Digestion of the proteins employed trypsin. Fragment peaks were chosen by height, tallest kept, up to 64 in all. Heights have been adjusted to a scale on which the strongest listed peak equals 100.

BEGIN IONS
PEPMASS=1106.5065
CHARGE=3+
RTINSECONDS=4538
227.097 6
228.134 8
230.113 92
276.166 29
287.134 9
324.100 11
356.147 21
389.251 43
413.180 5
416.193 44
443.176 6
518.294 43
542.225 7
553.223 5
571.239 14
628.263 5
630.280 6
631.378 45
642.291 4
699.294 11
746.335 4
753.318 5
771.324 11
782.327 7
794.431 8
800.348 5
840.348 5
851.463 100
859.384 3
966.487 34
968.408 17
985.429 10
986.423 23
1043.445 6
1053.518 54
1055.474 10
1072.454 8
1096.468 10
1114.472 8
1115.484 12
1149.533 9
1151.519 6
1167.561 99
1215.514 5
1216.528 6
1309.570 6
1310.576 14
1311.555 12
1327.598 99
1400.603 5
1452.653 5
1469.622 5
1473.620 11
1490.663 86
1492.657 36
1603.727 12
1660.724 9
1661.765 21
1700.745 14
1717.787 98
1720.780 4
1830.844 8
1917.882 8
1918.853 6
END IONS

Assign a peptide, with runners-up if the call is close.
TQWPEESQGATGQSIGGLYC[Carbamidomethyl]NSDGYLELTR - near certain

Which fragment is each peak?
276.166 y2 +TR, 389.251 y3 +L, 518.294 y4 +E, 631.378 y5 +L, 794.431 y6 +Y, 851.463 y7 +G, 966.487 y8 +D, 1053.518 y9 +S, 1167.561 y10 +N, 1327.598 y11 +C[Carbamidomethyl], 1490.663 y12 +Y, 1603.727 y13 +L, 1717.787 y15 +GG, 859.384 y15²⁺, 1830.844 y16 +I, 1917.882 y17 +S, 230.113 b2 +TQ, 416.193 b3 +W, 642.291 b5 +PE, 771.324 b6 +E, 986.423 b8 +SQ, 1043.445 b9 +G, 1114.472 b10 +A, 1215.514 b11 +T, 1400.603 b13 +GQ, 1149.533 y10-H2O, 1309.570 y11-H2O, 1310.576 y11-NH3, 1473.620 y12-NH3, 1700.745 y15-NH3, 753.318 b6-H2O, 840.348 b7-H2O, 968.408 b8-H2O, 1096.468 b10-H2O, 1469.622 b14-H2O, 228.134 internal-IGG, 287.134 internal-TGQ, 324.100 internal-YC[Carbamidomethyl], 356.147 internal-PEE, 413.180 internal-WPE, 443.176 internal-PEES, 542.225 internal-WPEE, 571.239 internal-PEESQ, 1216.528 b11 13C